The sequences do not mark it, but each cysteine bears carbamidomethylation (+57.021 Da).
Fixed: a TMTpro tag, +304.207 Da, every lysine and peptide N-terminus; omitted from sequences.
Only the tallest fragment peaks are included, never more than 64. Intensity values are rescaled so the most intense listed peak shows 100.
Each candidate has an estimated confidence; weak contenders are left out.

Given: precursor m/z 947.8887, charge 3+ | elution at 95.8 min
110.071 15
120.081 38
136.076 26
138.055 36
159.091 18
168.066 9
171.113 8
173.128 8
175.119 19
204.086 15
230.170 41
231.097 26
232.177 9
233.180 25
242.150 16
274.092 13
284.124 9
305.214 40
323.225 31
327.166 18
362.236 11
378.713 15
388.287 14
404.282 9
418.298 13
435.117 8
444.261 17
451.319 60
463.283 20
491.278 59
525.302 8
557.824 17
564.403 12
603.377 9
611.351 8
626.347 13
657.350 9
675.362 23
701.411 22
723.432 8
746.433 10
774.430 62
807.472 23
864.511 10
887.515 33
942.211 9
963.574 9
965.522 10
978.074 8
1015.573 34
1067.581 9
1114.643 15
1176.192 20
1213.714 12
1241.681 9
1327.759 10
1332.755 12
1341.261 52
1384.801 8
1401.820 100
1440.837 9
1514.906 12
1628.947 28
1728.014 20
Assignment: GQ(deam)PSVLQVVNLPIVERPVCK
ID confidence: 99%
Mods: deamidation on Q2
Matched intensity: 55%
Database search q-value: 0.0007
Protein match: Prothrombin (F2, P00734)
Protein positions: 518-537
Taxon: Homo sapiens
Peak assignments: y1 = 451.319, y2 = 611.351, y4 = 807.472, y5 = 963.574, y9 = 1401.820, y9++ = 701.411, y10 = 1514.906, y11 = 1628.947, y12 = 1728.014, y12++ = 864.511, y14++ = 978.074, y18++ = 1176.192, b1 = 362.236, b2 = 491.278, b4 = 675.362, b5 = 774.430, b6 = 887.515, b7 = 1015.573, b8 = 1114.643, b9 = 1213.714, b10 = 1327.759, b11 = 1440.837, y9-NH3 = 1384.801, b4-H2O = 657.350, a2 = 463.283, a5 = 746.433, p-NH3+++ = 942.211, int LQ = 242.150, int PSVLQ = 525.302, whole tag = 305.214

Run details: The sample comes from Homo sapiens. Peptides were produced with trypsin as the protease. Instrument: Orbitrap Exploris 480 (fragmentation by HCD).